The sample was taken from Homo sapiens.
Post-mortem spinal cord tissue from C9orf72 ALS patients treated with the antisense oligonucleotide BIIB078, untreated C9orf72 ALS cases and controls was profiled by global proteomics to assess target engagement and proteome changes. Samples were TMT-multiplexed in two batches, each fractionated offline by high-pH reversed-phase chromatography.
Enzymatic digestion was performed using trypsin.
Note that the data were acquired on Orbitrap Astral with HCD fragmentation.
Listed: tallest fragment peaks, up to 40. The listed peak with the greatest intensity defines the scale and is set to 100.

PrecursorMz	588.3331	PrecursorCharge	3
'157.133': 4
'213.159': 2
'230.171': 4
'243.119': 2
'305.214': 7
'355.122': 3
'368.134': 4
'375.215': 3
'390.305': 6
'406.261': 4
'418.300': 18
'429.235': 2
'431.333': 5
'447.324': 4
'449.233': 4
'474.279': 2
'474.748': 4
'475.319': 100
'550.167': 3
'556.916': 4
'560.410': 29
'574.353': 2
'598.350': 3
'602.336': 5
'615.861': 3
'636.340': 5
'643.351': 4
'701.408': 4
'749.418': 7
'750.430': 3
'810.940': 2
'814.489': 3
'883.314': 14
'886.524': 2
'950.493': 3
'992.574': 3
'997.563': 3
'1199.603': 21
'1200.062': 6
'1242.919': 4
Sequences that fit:
1. (+304.21)-EMALEAIVQLWR 0.90
Modified residues: a TMTpro tag on the N-terminus
Chemical formula: C74[13C]7H132N18[15N]2O21S
Precursor mass error: +0.1 ppm
Share of listed intensity explained: 12%
Cleavages seen: 6 of 11
From protein: Golgi-specific brefeldin A-resistance guanine nucleotide exchange factor 1 (GBF1, Q92538)
Protein's organism: Homo sapiens
Neutral mass: 1761.977 Da
Peak labels:
* 474.279 = y3
* 602.336 = y4
* 701.408 = y5
* 814.489 = y6
* 636.340 = b3
* 749.418 = b4
* 406.261 = a1
* 305.214 = cleaved tag